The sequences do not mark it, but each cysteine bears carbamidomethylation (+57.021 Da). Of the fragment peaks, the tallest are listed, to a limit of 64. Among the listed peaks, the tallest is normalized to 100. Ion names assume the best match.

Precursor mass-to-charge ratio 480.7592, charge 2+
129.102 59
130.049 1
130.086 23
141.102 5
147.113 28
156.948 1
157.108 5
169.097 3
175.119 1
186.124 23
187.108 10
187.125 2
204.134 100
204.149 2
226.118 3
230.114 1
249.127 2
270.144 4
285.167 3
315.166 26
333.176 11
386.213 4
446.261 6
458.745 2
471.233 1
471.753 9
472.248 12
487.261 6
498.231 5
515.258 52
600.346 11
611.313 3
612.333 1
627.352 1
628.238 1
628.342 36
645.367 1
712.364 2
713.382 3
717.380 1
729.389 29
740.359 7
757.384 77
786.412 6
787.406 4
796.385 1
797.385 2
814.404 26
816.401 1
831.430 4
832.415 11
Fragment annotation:
147.113  y1 +K
204.134  y2 +G
333.176  y3 +E
446.261  y4 +I
285.167  b2 +RQ
386.213  b3 +T
515.258  b4 +E
628.342  b5 +I
757.384  b6 +E
814.404  b7 +G
129.102  y1-H2O
130.086  y1-NH3
186.124  y2-H2O
187.108  y2-NH3
315.166  y3-H2O
498.231  b4-NH3
249.127  b4-H2O++
611.313  b5-NH3
740.359  b6-NH3
797.385  b7-NH3
487.261  a4
600.346  a5
729.389  a6
786.412  a7
471.753  parent-H2O++
472.248  parent-NH3++
230.114  int QT
187.125  y2-H2O M+1
Shortlist:
1) RQTEIEGK, 99%
PTMs: none; Chemical formula: C39H69N13O15; Theoretical neutral mass: 959.5036 Da; Bond coverage: 6 of 7; Observed mass: 959.504 Da; Order not shown by the fragments: R1-Q2

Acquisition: The sample originates from Bos taurus. Recorded for this sample: material: lens cortex (laser capture microdissected). Digestion protease: trypsin. Run on Q Exactive Plus, fragmented with HCD.